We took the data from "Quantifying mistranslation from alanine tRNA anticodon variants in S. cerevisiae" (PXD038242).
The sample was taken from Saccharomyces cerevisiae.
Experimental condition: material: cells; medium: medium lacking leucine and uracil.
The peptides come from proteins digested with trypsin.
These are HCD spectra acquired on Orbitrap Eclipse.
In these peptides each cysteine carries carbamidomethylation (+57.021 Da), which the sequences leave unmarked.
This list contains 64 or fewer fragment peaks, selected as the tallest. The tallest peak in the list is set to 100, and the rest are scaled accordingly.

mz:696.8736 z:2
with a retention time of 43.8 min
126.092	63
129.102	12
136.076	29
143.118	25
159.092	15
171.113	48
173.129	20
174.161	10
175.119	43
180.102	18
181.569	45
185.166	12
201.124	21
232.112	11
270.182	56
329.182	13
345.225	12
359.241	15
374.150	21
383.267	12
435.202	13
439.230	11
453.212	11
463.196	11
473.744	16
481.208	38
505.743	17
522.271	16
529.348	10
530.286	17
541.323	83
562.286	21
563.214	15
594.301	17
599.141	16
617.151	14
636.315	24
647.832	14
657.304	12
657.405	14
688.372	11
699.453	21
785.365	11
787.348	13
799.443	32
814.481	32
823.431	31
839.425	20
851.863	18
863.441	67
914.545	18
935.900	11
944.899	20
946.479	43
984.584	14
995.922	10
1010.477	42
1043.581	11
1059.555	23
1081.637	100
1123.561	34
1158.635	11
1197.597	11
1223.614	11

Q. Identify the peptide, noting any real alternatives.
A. AVVLM[+15.9949]GK[+42.0106]NTM[+15.9949]VR
How sure: 0.99

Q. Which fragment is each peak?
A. 126.092: K(ac)-NH3 immonium, 143.118: a_2, 171.113: b_2, 175.119: y_1, 270.182: b_3, 383.267: b_4, 473.744: y_8-CH4SO++, 505.743: y_8++, 522.271: y_4, 530.286: y_9-CH4SO++, 562.286: y_9++, 636.315: y_5, 799.443: y_7-CH4SO, 863.441: y_7, 946.479: y_8-CH4SO, 1010.477: y_8, 1123.561: y_9, 1158.635: y_10-CH4SO

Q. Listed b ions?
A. b2, b3 and b4.

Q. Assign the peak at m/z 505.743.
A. The peak at m/z 505.743 belongs to y_8++, i.e. the last 8 residues (MGKNTMVR), charge 2+.

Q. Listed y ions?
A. y1, y4, y5, y7, y8 and y9.